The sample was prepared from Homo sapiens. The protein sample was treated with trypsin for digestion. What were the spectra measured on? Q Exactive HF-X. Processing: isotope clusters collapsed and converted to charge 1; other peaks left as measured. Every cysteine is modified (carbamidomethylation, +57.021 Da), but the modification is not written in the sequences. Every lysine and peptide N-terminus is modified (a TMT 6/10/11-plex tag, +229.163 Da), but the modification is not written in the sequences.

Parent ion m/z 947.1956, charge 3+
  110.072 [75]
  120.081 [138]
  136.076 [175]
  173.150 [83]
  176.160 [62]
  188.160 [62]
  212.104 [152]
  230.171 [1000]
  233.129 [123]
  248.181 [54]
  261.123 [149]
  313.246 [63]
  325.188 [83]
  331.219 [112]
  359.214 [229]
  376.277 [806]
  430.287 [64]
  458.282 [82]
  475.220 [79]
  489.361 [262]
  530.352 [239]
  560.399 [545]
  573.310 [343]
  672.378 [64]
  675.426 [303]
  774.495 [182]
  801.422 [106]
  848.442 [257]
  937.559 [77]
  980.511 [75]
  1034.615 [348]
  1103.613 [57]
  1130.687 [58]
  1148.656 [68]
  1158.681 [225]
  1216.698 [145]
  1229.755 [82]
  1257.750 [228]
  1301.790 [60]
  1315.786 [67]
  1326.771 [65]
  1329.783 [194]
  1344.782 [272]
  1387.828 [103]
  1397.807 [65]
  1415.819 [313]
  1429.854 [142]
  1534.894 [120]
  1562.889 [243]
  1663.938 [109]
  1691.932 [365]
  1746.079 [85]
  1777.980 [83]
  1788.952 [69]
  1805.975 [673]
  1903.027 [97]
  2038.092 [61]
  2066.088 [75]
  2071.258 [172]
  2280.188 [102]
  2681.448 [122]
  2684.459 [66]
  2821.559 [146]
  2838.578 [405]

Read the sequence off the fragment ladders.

Precursor m/z = 947.1956, charge = 3+, neutral mass = 2838.565 Da.

For the y series, read from the C-terminus and start from water plus a proton (19.018):
y1 376.277: +357.259 = K(+229.16)
y2 489.361: +113.084 = L/I
y3 560.399: +71.038 = A
y4 675.426: +115.027 = D
y5 774.495: +99.069 = V
y6 937.559: +163.064 = Y
y7 1034.615: +97.056 = P
y8 1148.656: +114.041 = N
From the end of the y ladder to the whole peptide (MH+): 1690.92 = a gap, left open

b series read N-terminus first; origin at a proton (1.007):
b1 359.214: +358.207 = E with the terminal +229.16
b2 458.282: +99.068 = V
b3 573.310: +115.028 = D
b4 672.378: +99.068 = V
b5 801.422: +129.044 = E
b6 1158.681: +357.259 = K(+229.16)
b7 1257.750: +99.069 = V
b8 1344.782: +87.032 = S
b9 1415.819: +71.037 = A
b10 1562.889: +147.070 = F
b11 1691.932: +129.043 = E
b12 1805.975: +114.043 = N
b13 1903.027: +97.052 = P
b14 2066.088: +163.061 = Y
b16 2280.188: +214.100 = a gap consistent with D + V
Remaining mass between the last b ion and MH+ - H2O: 541.37 = a gap, left open

EVDVEKVSAFENPYVDAIK, calculated mass 2838.562 Da, is the peptide that was matched. The steps do not tell L from I, so the letters chosen there are not shown by the ladders.

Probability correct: 99%
Assignments: 120.081 (Imm-F) | 136.076 (Imm-Y) | 212.104 (int NP) | 230.171 (intact tag) | 233.129 (int PY-CO) | 261.123 (int PY) | 331.219 (a1) | 359.214 (b1) | 376.277 (y1) | 430.287 (a2) | 458.282 (b2) | 475.220 (int PYVD) | 489.361 (y2) | 560.399 (y3) | 573.310 (b3) | 672.378 (b4) | 675.426 (y4) | 774.495 (y5) | 801.422 (b5) | 937.559 (y6) | 1034.615 (y7) | 1130.687 (a6) | 1148.656 (y8) | 1158.681 (b6) | 1229.755 (a7) | 1257.750 (b7) | 1326.771 (b8-H2O) | 1344.782 (b8) | 1387.828 (a9) | 1397.807 (b9-H2O) | 1415.819 (b9) | 1534.894 (a10) | 1562.889 (b10) | 1663.938 (a11) | 1691.932 (b11) | 1777.980 (a12) | 1788.952 (b12-NH3) | 1805.975 (b12) | 1903.027 (b13) | 2038.092 (a14) | 2066.088 (b14) | 2280.188 (b16)